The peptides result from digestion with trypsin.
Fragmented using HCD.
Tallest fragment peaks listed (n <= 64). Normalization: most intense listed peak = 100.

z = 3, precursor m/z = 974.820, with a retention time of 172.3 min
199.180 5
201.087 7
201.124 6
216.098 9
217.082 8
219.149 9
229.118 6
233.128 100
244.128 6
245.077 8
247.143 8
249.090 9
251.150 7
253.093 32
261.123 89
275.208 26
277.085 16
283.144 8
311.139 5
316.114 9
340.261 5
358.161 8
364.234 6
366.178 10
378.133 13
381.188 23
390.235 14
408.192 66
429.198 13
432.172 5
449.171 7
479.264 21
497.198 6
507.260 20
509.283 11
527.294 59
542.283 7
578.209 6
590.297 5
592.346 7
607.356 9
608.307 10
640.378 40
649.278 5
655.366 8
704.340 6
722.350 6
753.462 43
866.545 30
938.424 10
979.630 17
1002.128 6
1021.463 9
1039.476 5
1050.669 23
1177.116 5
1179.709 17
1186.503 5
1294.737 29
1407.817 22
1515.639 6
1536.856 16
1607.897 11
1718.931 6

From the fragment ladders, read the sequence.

Charge 3+ and m/z 974.820 put the neutral mass of the precursor at 2921.438 Da.

y series read C-terminus first; origin at water plus a proton (19.018):
y2 275.208: +256.190 = possibly K + K
y3 390.235: +115.027 = D
y4 527.294: +137.059 = H
y5 640.378: +113.084 = L/I
y6 753.462: +113.084 = L/I
y7 866.545: +113.083 = L/I
y8 979.630: +113.085 = L/I
y9 1050.669: +71.039 = A
y10 1179.709: +129.040 = E
y11 1294.737: +115.028 = D
y12 1407.817: +113.080 = L/I
y13 1536.856: +129.039 = E
y14 1607.897: +71.041 = A
Final y -> MH+: 1314.55 = a gap (residues unknown)

b ladder from the N-terminus, baseline proton = 1.007:
b2 261.123: +260.116 = possibly L/I + M(+15.99), or P + Y
b3 408.192: +147.069 = F
b4 507.260: +99.068 = V
b5 608.307: +101.047 = T
b6 722.350: +114.043 = N
b8 938.424: +216.074 = possibly C + L/I, or D + T, or E + S
b9 1039.476: +101.052 = T
b10 1186.503: +147.027 = M(+15.99)
b? 1515.639: +329.136 = a gap (residues unknown)

b 1186.503 plus y 1607.897 differs from the neutral mass plus two protons by 129.05 = E

Partial sequence: [260.116]FVTN[216.074]TM[Oxidation]EAELDEALLLLHD[256.190]. L stands for leucine or isoleucine, which have the same mass.

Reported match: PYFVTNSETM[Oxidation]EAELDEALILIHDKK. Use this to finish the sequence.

260.116: PY, 260.116 by calculation
216.074: SE, 216.075 by calculation
256.190: KK, 256.190 by calculation
Whole peptide: calculated 2921.437 Da, measured 2921.438.

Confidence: firm, 99%
Identified fragments: internal EA 201.087, internal VT 201.124, internal TN 216.098, internal SE 217.082, internal FV-CO 219.149, internal LD 229.118, a_2 233.128, internal DK 244.128, internal DE 245.077, internal FV 247.143, internal TM[Oxidation] 249.090, internal IH 251.150, internal HD 253.093, b_2 261.123, y_2 275.208, internal M[Oxidation]E 277.085, internal YF-CO 283.144, internal YF 311.139, internal DEA 316.114, internal LIL 340.261, internal ELD 358.161, internal LIH 364.234, internal IHD 366.178, internal ETM[Oxidation] 378.133, internal HDK 381.188, y_3 390.235, b_3 408.192, internal AELD 429.198, internal TNSE 432.172, internal TM[Oxidation]EA 449.171, a_4 479.264, b_4 507.260, y_4-H2O 509.283, y_4 527.294, b_5-H2O 590.297, b_5 608.307, y_5 640.378, b_6-H2O 704.340, b_6 722.350, y_6 753.462, y_7 866.545, b_8 938.424, y_8 979.630, b_9-H2O 1021.463, b_9 1039.476, y_9 1050.669, y_10 1179.709, b_10 1186.503, y_11 1294.737, y_12 1407.817, b_13 1515.639, y_13 1536.856, y_14 1607.897, y_15-H2O 1718.931